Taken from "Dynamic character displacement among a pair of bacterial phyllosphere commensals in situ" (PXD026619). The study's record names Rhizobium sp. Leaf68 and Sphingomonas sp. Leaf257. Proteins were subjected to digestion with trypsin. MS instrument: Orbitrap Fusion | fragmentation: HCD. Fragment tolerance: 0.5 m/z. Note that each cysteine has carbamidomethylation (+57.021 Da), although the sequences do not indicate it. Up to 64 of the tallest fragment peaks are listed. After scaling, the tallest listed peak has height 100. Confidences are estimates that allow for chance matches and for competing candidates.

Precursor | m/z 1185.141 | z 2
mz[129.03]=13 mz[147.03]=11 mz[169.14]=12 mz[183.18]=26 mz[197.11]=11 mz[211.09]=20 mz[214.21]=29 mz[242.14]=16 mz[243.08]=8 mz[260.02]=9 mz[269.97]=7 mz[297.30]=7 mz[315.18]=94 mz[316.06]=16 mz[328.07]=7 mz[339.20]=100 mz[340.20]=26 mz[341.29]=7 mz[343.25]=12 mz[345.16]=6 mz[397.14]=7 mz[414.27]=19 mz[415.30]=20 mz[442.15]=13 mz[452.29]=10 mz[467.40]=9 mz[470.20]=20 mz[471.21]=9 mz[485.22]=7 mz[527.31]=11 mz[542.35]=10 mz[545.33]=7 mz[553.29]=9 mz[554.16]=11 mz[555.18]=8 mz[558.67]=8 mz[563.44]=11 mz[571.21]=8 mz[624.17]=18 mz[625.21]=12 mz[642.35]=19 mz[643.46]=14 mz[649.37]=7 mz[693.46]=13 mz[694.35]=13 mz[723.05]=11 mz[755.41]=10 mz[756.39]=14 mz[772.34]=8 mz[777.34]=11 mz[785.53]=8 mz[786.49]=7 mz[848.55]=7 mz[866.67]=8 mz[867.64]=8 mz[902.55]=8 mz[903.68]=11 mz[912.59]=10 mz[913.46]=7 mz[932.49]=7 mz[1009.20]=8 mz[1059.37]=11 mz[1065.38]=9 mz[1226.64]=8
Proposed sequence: QIPIQMTAIFPTGWTAAGAVPAK
Assignment confidence: fairly confident
Modified residues: none; Molecular formula: C110H173N27O29S; Calculated monoisotopic mass: 2368.2613 Da; Share of listed intensity explained: 41%; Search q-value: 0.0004; From protein: Peptidase M61 (N4G62_17410, A0ABU5LV56); Residues: 180-202; Precursor neutral mass: 2368.267 Da
Ion assignments:
- 129.03: y1-H2O
- 147.03: y1
- 214.21: a2
- 242.14: b2
- 297.30: y3-H2O
- 315.18: y3
- 339.20: b3
- 397.14: y4-NH3
- 414.27: y4
- 452.29: b4
- 485.22: y5
- 542.35: y6
- 693.46: b6-H2O
- 694.35: b6-NH3
- 785.53: y9
- 1226.64: y13